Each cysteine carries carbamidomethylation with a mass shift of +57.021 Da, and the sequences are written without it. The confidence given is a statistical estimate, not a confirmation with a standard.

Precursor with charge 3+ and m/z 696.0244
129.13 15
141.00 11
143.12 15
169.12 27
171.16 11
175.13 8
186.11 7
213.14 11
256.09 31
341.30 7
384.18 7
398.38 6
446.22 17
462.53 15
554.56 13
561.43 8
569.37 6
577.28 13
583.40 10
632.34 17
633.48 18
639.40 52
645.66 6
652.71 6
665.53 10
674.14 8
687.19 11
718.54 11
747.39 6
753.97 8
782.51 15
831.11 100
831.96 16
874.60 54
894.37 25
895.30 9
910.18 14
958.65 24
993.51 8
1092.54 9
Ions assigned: 175.13 y1, 446.22 y4, 561.43 y5, 632.34 y6, 747.39 y7, 894.37 y8, 993.51 y9, 1092.54 y10, 639.40 y12^2, 718.54 y14^2, 753.97 y15^2, 782.51 y16^2, 831.11 y17^2, 554.56 y17^3, 874.60 y18^2, 583.40 y18^3, 910.18 y19^2, 958.65 y20^2, 171.16 b2, 143.12 a2, 398.38 a5, 633.48 b8-18 or y20-18^3, 895.30 y8 13C
Call: GLPASPGAASGKVVFDADAAER - 0.99
Mass error: +1.1 ppm; Share of listed intensity explained: 69%; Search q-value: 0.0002

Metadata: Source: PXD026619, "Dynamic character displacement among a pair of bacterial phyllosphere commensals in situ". Organisms in this study: Rhizobium sp. Leaf68 and Sphingomonas sp. Leaf257. The proteins were cleaved with trypsin. Spectra were acquired by HCD fragmentation; the instrument was Orbitrap Fusion. Fragments were measured at unit resolution, so match them within 0.5 m/z.